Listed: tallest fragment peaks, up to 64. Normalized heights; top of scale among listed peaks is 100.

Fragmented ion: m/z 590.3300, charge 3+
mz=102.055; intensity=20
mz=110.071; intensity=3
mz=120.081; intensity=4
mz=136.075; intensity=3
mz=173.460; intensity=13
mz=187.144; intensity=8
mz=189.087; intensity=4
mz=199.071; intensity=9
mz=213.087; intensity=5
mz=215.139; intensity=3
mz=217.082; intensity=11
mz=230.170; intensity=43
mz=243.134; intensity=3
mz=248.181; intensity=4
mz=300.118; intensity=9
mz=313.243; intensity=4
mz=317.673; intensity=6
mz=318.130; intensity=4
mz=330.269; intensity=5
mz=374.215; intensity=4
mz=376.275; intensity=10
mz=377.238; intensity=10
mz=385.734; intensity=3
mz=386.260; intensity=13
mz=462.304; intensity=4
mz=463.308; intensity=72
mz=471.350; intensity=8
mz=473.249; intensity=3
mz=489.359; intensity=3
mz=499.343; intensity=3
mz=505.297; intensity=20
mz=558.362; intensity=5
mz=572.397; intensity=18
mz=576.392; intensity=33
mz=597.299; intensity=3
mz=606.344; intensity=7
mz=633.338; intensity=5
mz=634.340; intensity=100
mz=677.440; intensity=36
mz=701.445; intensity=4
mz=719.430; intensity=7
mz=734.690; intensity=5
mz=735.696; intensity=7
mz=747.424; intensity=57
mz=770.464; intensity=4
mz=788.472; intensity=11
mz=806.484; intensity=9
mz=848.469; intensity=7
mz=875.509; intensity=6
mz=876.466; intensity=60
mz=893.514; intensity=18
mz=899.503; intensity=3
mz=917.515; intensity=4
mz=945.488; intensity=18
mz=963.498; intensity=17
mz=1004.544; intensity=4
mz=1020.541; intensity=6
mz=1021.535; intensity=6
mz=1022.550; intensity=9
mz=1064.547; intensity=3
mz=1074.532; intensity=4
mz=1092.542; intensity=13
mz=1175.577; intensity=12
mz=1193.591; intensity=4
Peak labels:
102.055	E immonium
120.081	F immonium
187.144	internal TL-CO
189.087	internal ES-CO
199.071	internal ES-H2O
215.139	internal TL
217.082	internal ES
230.170	intact tag
243.134	internal EL
300.118	internal SET-H2O
318.130	internal SET
377.238	b1
463.308	y2
471.350	internal LK(tmt)
505.297	b2
572.397	internal TLK(tmt)
576.392	y3
606.344	a3
634.340	b3
677.440	y4
701.445	internal ETLK(tmt)
719.430	a4
747.424	b4
788.472	y5-H2O
806.484	y5
848.469	a5
875.509	y6-H2O
876.466	b5
893.514	y6
945.488	b6-H2O
963.498	b6
1004.544	y7-H2O
1022.550	y7
1064.547	a7
1074.532	b7-H2O
1092.542	b7
1175.577	b8-H2O
1193.591	b8
Call: (tmt)-FQELESETLK(tmt)S
Certainty: 0.99
Modifications: a TMT 6/10/11-plex tag on the N-terminus and a TMT 6/10/11-plex tag on K10
Elemental formula: C73[13C]8H131N15[15N]2O26
Theoretical neutral mass: 1767.9660 Da
Intensity explained: 84%
Bond coverage: 9 of 10

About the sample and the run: Material from Homo sapiens was analysed. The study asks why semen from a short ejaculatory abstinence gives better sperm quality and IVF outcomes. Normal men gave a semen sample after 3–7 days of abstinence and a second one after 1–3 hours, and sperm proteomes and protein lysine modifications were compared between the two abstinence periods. Sample details: material: sperm from semen; clinical group: normal. The sample was digested using trypsin. Instrument: Orbitrap Fusion; fragmentation: HCD.